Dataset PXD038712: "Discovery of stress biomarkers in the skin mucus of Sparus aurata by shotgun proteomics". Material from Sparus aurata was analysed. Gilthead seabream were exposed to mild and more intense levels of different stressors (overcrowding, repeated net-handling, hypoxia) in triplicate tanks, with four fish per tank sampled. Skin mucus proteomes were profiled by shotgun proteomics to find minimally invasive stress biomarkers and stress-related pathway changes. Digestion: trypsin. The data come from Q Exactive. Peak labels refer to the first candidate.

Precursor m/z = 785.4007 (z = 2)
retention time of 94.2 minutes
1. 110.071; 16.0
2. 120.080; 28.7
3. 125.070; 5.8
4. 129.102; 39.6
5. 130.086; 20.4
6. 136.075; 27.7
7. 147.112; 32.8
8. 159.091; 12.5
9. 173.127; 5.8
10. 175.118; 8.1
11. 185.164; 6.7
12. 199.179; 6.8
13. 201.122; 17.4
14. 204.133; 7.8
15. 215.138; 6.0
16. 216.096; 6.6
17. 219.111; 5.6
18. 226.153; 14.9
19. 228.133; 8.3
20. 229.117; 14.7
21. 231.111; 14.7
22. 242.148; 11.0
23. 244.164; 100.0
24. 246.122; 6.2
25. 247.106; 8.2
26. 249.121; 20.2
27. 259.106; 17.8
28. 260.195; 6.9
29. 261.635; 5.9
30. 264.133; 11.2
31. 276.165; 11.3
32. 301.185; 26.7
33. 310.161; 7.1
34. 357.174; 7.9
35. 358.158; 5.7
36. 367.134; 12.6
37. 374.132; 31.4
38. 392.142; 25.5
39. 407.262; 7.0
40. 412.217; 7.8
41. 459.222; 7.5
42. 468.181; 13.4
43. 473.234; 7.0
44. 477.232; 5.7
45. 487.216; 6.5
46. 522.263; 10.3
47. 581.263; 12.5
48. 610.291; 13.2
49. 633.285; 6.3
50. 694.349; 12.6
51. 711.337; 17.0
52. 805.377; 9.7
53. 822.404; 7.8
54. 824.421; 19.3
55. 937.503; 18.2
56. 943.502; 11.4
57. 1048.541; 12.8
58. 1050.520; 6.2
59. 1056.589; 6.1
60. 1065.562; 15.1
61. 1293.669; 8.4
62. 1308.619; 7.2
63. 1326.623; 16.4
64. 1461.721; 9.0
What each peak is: 147.112 (y1), 244.164 (y2), 473.234 (y4), 610.291 (y5), 711.337 (y6), 824.421 (y7), 937.503 (y8), 1065.562 (y9), 1293.669 (y11), 392.142 (b3), 633.285 (b5), 1326.623 (b11), 129.102 (y1-H2O), 130.086 (y1-NH3), 226.153 (y2-H2O), 1048.541 (y9-NH3), 259.106 (b2-H2O), 374.132 (b3-H2O), 487.216 (b4-H2O), 1308.619 (b11-H2O), 249.121 (a2), 201.122 (DI-CO internal), 215.138 (LT internal), 229.117 (DI internal), 242.148 (IQ internal), 357.174 (DIQ internal), 367.134 (HND internal), 468.181 (THND internal), 110.071 (H immonium), 120.080 (F immonium)
Peptide call: EFDIQLLTHNDPK [very high]
Mods: none
Monoisotopic mass: 1568.7835 Da
Error: +2.1 ppm
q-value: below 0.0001
Taxon: Sparus aurata